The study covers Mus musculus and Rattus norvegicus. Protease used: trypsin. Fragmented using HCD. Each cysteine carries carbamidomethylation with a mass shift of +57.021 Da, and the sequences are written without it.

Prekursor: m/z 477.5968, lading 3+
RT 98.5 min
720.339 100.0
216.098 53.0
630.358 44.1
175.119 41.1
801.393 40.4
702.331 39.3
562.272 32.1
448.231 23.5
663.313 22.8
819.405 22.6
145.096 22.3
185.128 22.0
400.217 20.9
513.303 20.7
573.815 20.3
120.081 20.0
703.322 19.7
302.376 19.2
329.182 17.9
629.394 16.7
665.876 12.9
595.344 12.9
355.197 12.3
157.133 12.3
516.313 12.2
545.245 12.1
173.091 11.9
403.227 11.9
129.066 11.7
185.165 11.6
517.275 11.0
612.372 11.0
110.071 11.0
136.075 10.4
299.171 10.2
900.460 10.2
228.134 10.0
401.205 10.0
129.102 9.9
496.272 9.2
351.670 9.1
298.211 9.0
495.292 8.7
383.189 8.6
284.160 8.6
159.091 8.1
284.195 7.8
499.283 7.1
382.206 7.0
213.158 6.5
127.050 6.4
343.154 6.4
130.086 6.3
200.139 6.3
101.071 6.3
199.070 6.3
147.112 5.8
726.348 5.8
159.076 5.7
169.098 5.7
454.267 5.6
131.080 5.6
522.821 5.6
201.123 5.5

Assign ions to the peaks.
175.119: y1, 448.231: y3, 562.272: y4, 663.313: y5, 720.339: y6, 819.405: y7, 216.098: b2, 329.182: b3, 400.217: b4, 513.303: b5, 612.372: b6, 545.245: y4-NH3, 702.331: y6-H2O, 703.322: y6-NH3, 351.670: y6-H2O^2+, 801.393: y7-H2O, 401.205: y7-H2O^2+, 900.460: y8-H2O, 199.070: b2-NH3, 382.206: b4-H2O, 383.189: b4-NH3, 495.292: b5-H2O, 496.272: b5-NH3, 595.344: b6-NH3, 131.080: int. GT-CO, 157.133: int. LA-CO, 159.076: int. GT, 185.128: int. LA, 185.165: int. LV-CO, 200.139: int. NL-CO, 213.158: int. LV, 228.134: int. NL, 284.195: int. ALV, 298.211: int. LAL, 299.171: int. NLA, 159.091: imm. W

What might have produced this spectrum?
1. TNLALVVGTNSWR	confident